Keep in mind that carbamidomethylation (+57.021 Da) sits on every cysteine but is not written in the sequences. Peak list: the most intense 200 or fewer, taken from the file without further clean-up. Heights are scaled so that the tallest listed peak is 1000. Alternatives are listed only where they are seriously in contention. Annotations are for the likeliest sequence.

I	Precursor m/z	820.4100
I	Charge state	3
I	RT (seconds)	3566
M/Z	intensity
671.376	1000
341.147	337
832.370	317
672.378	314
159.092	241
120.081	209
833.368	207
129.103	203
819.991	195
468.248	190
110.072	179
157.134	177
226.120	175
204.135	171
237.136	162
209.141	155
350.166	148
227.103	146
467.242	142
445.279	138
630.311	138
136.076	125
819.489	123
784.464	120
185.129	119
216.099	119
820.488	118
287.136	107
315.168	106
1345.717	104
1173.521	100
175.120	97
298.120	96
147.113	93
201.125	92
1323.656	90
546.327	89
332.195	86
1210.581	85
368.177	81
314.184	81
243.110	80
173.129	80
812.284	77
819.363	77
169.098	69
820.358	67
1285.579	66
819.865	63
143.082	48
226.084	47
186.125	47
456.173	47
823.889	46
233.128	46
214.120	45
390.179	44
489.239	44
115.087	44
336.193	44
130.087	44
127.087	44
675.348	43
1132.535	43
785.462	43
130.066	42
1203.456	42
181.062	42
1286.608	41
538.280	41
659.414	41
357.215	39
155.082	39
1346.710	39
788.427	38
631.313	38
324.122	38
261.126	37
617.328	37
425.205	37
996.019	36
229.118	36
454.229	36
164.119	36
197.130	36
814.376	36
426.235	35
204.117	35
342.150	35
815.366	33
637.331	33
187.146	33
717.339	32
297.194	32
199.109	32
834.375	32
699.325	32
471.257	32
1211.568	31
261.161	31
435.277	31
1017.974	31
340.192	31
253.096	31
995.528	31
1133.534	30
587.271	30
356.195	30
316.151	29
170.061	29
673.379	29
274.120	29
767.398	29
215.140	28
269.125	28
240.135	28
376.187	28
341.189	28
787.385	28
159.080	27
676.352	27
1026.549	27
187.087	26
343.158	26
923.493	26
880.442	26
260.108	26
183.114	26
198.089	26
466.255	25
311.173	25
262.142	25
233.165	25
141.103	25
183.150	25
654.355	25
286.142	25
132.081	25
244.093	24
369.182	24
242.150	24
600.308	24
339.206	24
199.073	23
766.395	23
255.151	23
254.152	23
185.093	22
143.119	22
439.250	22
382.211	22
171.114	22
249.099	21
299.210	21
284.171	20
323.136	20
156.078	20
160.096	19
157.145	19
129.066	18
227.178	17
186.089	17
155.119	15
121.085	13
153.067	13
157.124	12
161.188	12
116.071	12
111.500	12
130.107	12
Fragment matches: {"147.113": "y1", "204.135": "y2", "332.195": "y3", "445.279": "y4", "671.376": "y6", "336.193": "y6(2+)", "784.464": "y7", "237.136": "b2", "368.177": "b3", "467.242": "b4", "630.311": "b5", "717.339": "b6", "832.370": "b7", "129.103": "y1-H2O", "130.087": "y1-NH3", "186.125": "y2-H2O", "314.184": "y3-H2O", "315.168": "y3-NH3", "654.355": "y6-NH3", "350.166": "b3-H2O", "699.325": "b6-H2O", "209.141": "a2", "439.250": "a4", "186.089": "QG internal", "199.109": "PE-CO internal", "201.125": "DL-CO internal", "216.099": "QD-CO internal", "226.120": "PQ internal", "227.103": "PE internal", "229.118": "DL internal", "233.165": "LF-CO internal", "242.150": "QI internal", "243.110": "NQ internal", "244.093": "QD internal", "261.161": "LF internal", "339.206": "QIP internal", "341.147": "DPQ internal", "356.195": "NQI internal", "376.187": "DLF internal", "390.179": "FNQ internal", "454.229": "PQDL internal", "456.173": "DPQD internal", "468.248": "QIPE internal", "110.072": "immonium H", "120.081": "immonium F", "136.076": "immonium Y", "121.085": "immonium F+i", "130.107": "y1-H2O+i", "342.150": "DPQ internal+i", "369.182": "b3+i", "631.313": "b5+i", "672.378": "y6+i", "673.379": "y6+2i", "785.462": "y7+i", "833.368": "b7+i", "834.375": "b7+2i"}
Candidate: HVMVYSDPQDLFNQIPELQGK isolated at M+1
Conf.: 90%
Competing matches: n/a
Modifications: none; Formula: C110H168N28O34S; Matched intensity: 55%; Bonds covered: 12 of 20; Protein: von Willebrand factor A domain-containing protein 2 (VWA2, Q5GFL6); Species: Homo sapiens; Observed mass: 2458.208 Da (M+1 peak); Order taken from the database: H1-V2, P8-Q14, P16-E17

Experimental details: The specimen is from Homo sapiens. Proteolysis was carried out with trypsin. Fragmentation mode: HCD.